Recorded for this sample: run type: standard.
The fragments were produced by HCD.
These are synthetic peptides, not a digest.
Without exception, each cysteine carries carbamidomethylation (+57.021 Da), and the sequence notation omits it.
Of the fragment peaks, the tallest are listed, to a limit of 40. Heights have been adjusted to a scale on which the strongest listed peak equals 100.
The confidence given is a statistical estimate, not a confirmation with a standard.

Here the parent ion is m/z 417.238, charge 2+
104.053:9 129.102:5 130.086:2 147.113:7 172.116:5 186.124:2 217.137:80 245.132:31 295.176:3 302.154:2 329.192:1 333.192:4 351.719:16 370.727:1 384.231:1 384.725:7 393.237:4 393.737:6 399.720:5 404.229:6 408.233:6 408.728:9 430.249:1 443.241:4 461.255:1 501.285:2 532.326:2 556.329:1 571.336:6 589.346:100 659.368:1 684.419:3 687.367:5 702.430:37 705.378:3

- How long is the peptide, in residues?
  Number of residues: 7.

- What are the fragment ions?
  104.053 = imm M; 129.102 = y1-H2O; 130.086 = y1-NH3; 147.113 = y1; 186.124 = int(GK); 217.137 = a2; 245.132 = b2; 295.176 = y5^2; 302.154 = b3; 333.192 = y2; 351.719 = y6^2; 404.229 = y3; 408.233 = precursor-H2O^2; 408.728 = precursor-NH3^2; 430.249 = b4; 443.241 = int(GKAW); 501.285 = b5; 532.326 = y4; 589.346 = y5; 659.368 = a6; 687.367 = b6; 702.430 = y6

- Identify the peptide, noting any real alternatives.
  MLGKAWK [99%]